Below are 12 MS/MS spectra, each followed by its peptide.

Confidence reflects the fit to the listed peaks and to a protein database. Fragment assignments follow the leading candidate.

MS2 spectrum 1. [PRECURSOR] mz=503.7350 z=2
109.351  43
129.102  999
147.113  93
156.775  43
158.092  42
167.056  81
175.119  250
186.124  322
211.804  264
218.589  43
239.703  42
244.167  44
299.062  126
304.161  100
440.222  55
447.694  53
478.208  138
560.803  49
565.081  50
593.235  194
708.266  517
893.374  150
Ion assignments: y1-NH3 = 158.092, y1 = 175.119, y2 = 304.161, y3 = 478.208, y4 = 593.235, y5 = 708.266, y7 = 893.374
Sequence: LGKDDC[+71.0371]ER (90%)
From protein: Adenylate kinase (adk, P16304) | Taxon: Bacillus subtilis

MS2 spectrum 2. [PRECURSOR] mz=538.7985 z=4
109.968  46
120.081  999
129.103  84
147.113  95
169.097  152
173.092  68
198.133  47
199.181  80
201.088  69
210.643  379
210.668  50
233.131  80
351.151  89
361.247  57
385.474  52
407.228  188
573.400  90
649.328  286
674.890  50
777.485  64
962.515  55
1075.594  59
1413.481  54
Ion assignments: Imm-F = 120.081, y1-H2O = 129.103, y1 = 147.113, int(PA) = 169.097, a2 = 199.181, y3 = 407.228, y6 = 649.328, b8 = 962.515, b9 = 1075.594
Sequence: IINIHHSFLPAFIGANPYK (90%)
Share of listed intensity explained: 63% | Bond coverage: 5 of 18 | From protein: Formyltetrahydrofolate deformylase (purU, O34990) | Taxon: Bacillus subtilis

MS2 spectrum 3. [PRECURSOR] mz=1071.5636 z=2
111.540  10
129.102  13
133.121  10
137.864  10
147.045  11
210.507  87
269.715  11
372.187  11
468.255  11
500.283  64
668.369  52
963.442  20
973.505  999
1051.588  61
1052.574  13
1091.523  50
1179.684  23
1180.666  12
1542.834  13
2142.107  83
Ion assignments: y1-H2O = 129.102, b3 = 372.187, y4 = 500.283, y6 = 668.369, b8 = 963.442, y10 = 1051.588, y11 = 1179.684, y14 = 1542.834, precursor = 2142.107
Sequence: KQDVEAYEKPASKPAPQQK (90%)
Share of listed intensity explained: 22% | Bond coverage: 6 of 18 | From protein: Dihydrolipoyllysine-residue succinyltransferase component of 2-oxoglutarate dehydrogenase complex (odhB, P16263) | Taxon: Bacillus subtilis

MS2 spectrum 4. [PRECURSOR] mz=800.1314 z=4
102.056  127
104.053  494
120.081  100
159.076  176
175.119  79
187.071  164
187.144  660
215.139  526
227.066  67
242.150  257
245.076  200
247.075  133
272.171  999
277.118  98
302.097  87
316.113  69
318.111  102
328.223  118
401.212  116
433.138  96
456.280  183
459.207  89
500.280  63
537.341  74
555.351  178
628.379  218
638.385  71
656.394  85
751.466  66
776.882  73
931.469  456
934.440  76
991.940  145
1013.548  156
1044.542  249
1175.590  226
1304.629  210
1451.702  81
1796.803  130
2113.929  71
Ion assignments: Imm-E = 102.056, Imm-M = 104.053, Imm-F = 120.081, int(DA-CO) = 159.076, y1 = 175.119, int(DA) = 187.071, a2 = 187.144, b2 = 215.139, int(ED-H2O) = 227.066, int(LQ) = 242.150, int(ED) = 245.076, int(MD) = 247.075, y2 = 272.171, int(FE) = 277.118, int(DAD) = 302.097, int(EDA) = 316.113, int(DAM) = 318.111, b3 = 328.223, y3 = 401.212, int(DAMD) = 433.138, b4 = 456.280, int(TLED) = 459.207, y4 = 500.280, b5-H2O = 537.341, b5 = 555.351, y5 = 628.379, b6-H2O = 638.385, b6 = 656.394, b7-H2O = 751.466, y13(2+) = 776.882, y8 = 931.469, y16(2+) = 934.440, y17(2+) = 991.940, b9 = 1013.548, y9 = 1044.542, y10 = 1175.590, y11 = 1304.629, y12 = 1451.702, y15 = 1796.803, y18 = 2113.929
Sequence: TLLQVTLEDAMDADETFEMLMGDKVEPR (99%)
Share of listed intensity explained: 100% | Bond coverage: 21 of 27 | From protein: DNA gyrase subunit B (gyrB, P05652) | Taxon: Bacillus subtilis

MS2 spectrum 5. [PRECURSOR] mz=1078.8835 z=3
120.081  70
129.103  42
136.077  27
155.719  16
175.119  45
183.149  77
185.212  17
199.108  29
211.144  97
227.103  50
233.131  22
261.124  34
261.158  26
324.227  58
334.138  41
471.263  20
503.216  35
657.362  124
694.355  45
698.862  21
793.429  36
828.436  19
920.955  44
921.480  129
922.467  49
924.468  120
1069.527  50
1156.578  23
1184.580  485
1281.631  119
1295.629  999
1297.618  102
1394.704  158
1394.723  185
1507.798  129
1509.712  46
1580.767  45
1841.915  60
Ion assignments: Imm-F = 120.081, Imm-Y = 136.077, y1 = 175.119, int(PL-CO) = 183.149, int(TP) = 199.108, int(PL) = 211.144, int(PE) = 227.103, int(PY-CO) = 233.131, int(PY) = 261.124, int(LF) = 261.158, int(PLL) = 324.227, int(FAD) = 334.138, int(PYPL) = 471.263, int(PEFE) = 503.216, int(PLLFAD) = 657.362, y6 = 694.355, y7 = 793.429, b16(2+) = 920.955, y8 = 922.467, b8 = 924.468, y9 = 1069.527, b10 = 1184.580, b11 = 1281.631, y11 = 1295.629, y12 = 1394.704, b12 = 1394.723, b13 = 1507.798, y13 = 1509.712, y14 = 1580.767
Sequence: RPGFHVETPYPLLFADVPEFEVSSTMIR (99%)
Share of listed intensity explained: 88% | Bond coverage: 14 of 27 | From protein: Nicotinate-nucleotide adenylyltransferase (nadD, P54455) | Taxon: Bacillus subtilis

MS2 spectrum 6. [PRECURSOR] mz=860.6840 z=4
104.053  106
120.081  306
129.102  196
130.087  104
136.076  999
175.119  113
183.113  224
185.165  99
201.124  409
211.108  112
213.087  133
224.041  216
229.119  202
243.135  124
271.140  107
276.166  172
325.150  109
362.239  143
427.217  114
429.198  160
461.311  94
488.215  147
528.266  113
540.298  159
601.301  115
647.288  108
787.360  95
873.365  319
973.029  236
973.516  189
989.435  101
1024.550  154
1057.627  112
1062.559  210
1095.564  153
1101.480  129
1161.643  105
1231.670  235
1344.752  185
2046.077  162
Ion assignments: Imm-M = 104.053, Imm-F = 120.081, y1-H2O = 129.102, y1-NH3 = 130.087, Imm-Y = 136.076, a2 = 201.124, b2-H2O = 211.108, int(PD) = 213.087, b2 = 229.119, int(LE) = 243.135, b3-H2O = 325.150, y3 = 362.239, int(SPEL) = 427.217, y4 = 461.311, int(PDFQ) = 488.215, int(PDFQI) = 601.301, int(PSPYMA) = 647.288, b7 = 787.360, y17(2+) = 973.029, b9 = 989.435, y10 = 1057.627, y11 = 1231.670, y12 = 1344.752, y18 = 2046.077
Sequence: EVNPSPYMAYLETPDFQIIC[+71.0371]GSPELLVSKK (90%)
From protein: Aminodeoxychorismate synthase component 1 (pabB, P28820) | Taxon: Bacillus subtilis

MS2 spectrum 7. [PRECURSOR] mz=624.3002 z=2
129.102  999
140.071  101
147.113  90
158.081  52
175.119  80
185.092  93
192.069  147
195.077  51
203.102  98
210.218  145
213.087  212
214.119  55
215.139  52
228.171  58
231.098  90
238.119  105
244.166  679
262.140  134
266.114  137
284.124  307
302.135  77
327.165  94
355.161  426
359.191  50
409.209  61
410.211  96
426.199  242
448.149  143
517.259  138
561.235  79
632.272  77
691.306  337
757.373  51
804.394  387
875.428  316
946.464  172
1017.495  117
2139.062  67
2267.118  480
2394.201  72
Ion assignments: y1-H2O = 129.102, y1 = 147.113, a2 = 203.102, b2-H2O = 213.087, int(AAA) = 214.119, b2 = 231.098, y2 = 244.166, b3-H2O = 284.124, b3 = 302.135, b4-H2O = 355.161, y3 = 359.191, b5-H2O = 426.199, int(C[+71.0371]SAD) = 448.149, y5 = 517.259, y6 = 691.306, y7 = 804.394, y8 = 875.428, y9 = 946.464, y10 = 1017.495
Sequence: ETAAALC[+71.0371]SADPK (90%)
From protein: Galactose-1-phosphate uridylyltransferase (galT, P39575) | Taxon: Bacillus subtilis

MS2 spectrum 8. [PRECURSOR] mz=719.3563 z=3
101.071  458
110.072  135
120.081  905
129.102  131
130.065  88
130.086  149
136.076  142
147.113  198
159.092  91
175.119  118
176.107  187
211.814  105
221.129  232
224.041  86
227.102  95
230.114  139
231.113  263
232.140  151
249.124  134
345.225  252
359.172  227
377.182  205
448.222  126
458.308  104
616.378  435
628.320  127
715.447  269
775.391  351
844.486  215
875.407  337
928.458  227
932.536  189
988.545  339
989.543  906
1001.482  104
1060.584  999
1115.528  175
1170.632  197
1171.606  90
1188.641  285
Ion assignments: Imm-H = 110.072, Imm-F = 120.081, y1-H2O = 129.102, y1-NH3 = 130.086, y1 = 147.113, Imm-W = 159.092, b5 = 628.320, b6 = 775.391, y7 = 928.458, b8 = 1001.482, b9 = 1115.528
Sequence: VWRGEFPENITDHEWLK (90%)
Share of listed intensity explained: 26% | Bond coverage: 6 of 16 | From protein: 5-amino-6-(5-phospho-D-ribitylamino)uracil phosphatase YcsE (ycsE, P42962) | Taxon: Bacillus subtilis

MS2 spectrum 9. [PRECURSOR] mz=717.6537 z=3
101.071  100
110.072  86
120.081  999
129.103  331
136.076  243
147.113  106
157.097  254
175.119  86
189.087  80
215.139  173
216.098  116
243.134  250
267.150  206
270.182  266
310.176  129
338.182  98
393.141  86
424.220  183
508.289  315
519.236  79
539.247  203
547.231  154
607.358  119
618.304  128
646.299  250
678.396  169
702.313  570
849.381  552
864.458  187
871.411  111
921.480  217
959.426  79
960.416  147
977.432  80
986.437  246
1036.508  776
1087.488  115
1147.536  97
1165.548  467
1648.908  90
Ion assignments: Imm-Q = 101.071, Imm-H = 110.072, Imm-F = 120.081, y1-H2O = 129.103, Imm-Y = 136.076, y1 = 147.113, int(VG) = 157.097, int(TS) = 189.087, int(SQ) = 216.098, a2 = 267.150, y2 = 310.176, int(YDN) = 393.141, y3 = 424.220, a4 = 519.236, y4 = 539.247, b4 = 547.231, a5 = 618.304, b5 = 646.299, y5 = 702.313, y6 = 849.381, b8 = 871.411, y7-H2O = 959.426, y7-NH3 = 960.416, y7 = 977.432, b9 = 986.437, b10 = 1087.488
Sequence: FFDHVGPADTSQFYDNYK (99%)
Share of listed intensity explained: 63% | Bond coverage: 12 of 17 | From protein: 6-phospho-beta-glucosidase GmuD (gmuD, O05508) | Taxon: Bacillus subtilis

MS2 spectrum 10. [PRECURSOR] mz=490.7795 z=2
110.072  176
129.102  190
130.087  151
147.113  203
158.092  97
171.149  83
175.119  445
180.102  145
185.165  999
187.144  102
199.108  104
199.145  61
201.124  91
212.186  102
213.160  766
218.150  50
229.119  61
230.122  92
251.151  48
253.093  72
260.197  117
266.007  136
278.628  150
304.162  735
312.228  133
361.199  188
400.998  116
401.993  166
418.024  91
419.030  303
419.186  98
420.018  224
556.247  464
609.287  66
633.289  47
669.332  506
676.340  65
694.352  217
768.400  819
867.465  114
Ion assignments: Imm-H = 110.072, y1-NH3 = 158.092, int(VV-CO) = 171.149, y1 = 175.119, a2 = 185.165, int(VV) = 199.145, b2 = 213.160, int(IH) = 251.151, int(HD) = 253.093, y4(2+) = 278.628, y2 = 304.162, b3 = 312.228, y3 = 419.186, y4 = 556.247, y5 = 669.332, y6 = 768.400, y7 = 867.465
Sequence: IVVIHDER (99%)
Share of listed intensity explained: 66% | Bond coverage: 7 of 7 | From protein: Uncharacterized protein YqiK (yqiK, P54527) | Taxon: Bacillus subtilis

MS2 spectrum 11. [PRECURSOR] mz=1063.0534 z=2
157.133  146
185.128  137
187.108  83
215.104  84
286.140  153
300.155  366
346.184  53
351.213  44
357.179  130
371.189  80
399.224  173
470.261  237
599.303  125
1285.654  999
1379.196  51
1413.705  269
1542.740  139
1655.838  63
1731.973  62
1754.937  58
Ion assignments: a2 = 157.133, b2 = 185.128, int(DV-CO) = 187.108, int(DV) = 215.104, int(DVA) = 286.140, b3 = 300.155, int(EIN) = 357.179, int(LEQ) = 371.189, b4 = 399.224, b5 = 470.261, y10 = 1285.654, y11 = 1413.705, y13 = 1655.838
Sequence: AIDVALEQPYLEINSFFR (90%)
Share of listed intensity explained: 85% | Bond coverage: 6 of 17 | From protein: Cephalosporin-C deacetylase (cah, P94388) | Taxon: Bacillus subtilis

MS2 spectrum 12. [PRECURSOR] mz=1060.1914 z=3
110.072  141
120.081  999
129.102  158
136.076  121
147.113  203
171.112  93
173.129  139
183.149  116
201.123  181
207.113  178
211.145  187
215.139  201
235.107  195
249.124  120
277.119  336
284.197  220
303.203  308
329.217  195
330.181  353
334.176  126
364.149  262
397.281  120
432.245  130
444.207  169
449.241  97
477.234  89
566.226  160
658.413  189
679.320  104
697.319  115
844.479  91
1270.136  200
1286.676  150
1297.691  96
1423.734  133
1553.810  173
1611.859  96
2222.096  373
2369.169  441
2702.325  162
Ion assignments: Imm-H = 110.072, Imm-F = 120.081, y1-H2O = 129.102, Imm-Y = 136.076, y1 = 147.113, int(GL) = 171.112, a2 = 173.129, b2 = 201.123, int(SF-CO) = 207.113, int(SF) = 235.107, int(FE-CO) = 249.124, int(FE) = 277.119, y3 = 303.203, b3-H2O = 330.181, int(YGL) = 334.176, int(SFE) = 364.149, y4 = 432.245, a4 = 449.241, b4 = 477.234, y6 = 658.413, b6 = 697.319, y8 = 844.479, y24(2+) = 1270.136, y12 = 1286.676, y13 = 1423.734, y21 = 2222.096, y22 = 2369.169, y25 = 2702.325
Sequence: ISFEYGLFGGVNDQVEHAEELADLLEGVK (90%)
Share of listed intensity explained: 77% | Bond coverage: 13 of 28 | From protein: Probable dual-specificity RNA methyltransferase RlmN (rlmN, O34617) | Taxon: Bacillus subtilis

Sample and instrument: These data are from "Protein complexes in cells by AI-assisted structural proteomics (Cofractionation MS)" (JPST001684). Sample organism: Bacillus subtilis subsp. subtilis str. 168. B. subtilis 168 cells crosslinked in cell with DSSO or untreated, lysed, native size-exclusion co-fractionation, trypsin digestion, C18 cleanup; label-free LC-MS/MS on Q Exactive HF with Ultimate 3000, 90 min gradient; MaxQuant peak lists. Digest: trypsin.